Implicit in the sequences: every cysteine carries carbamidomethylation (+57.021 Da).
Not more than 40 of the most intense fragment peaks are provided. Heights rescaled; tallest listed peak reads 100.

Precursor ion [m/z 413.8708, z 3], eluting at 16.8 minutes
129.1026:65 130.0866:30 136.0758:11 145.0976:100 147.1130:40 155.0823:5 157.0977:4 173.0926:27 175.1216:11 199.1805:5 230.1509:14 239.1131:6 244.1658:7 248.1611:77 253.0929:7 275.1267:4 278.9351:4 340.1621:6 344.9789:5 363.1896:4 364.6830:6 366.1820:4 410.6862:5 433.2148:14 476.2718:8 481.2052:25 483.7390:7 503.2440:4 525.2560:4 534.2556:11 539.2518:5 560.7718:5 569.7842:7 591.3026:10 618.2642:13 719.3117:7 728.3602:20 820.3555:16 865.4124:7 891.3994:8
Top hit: TATTHHDLDTK (very strong, 99%)
Modifications: none
Error: +1.2 ppm
Cleavages seen: 10 of 10
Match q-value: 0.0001
Observed mass: 1238.591 Da
Residues whose order the peaks leave open: none
Ion assignments: 145.10 is a_2, 248.16 is y_2, 129.10 is y_1-18, 147.11 is y_1, 130.09 is y_1-17, 173.09 is b_2, 481.21 is int HDLD, 728.36 is y_6, 230.15 is y_2-18, 433.21 is y_7^2, 534.26 is y_9^2, 591.30 is y_5, 476.27 is y_4, 253.09 is int HD, 865.41 is y_7, 483.74 is y_8^2, 569.78 is y_10^2, 364.68 is y_6^2, 239.11 is int TH, 340.16 is int TTH, 560.77 is y_10-18^2, 155.08 is b_2-18, 275.13 is int HH, 363.19 is y_3, 525.26 is y_9-18^2

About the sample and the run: Organism: Bombyx mori. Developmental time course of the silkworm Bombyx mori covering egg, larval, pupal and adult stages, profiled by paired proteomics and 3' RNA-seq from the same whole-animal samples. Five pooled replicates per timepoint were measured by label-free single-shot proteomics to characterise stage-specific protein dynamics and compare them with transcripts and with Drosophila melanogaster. The protein sample was treated with trypsin for digestion. The mass spectrometer used was Orbitrap Exploris 480, with HCD as the fragmentation method.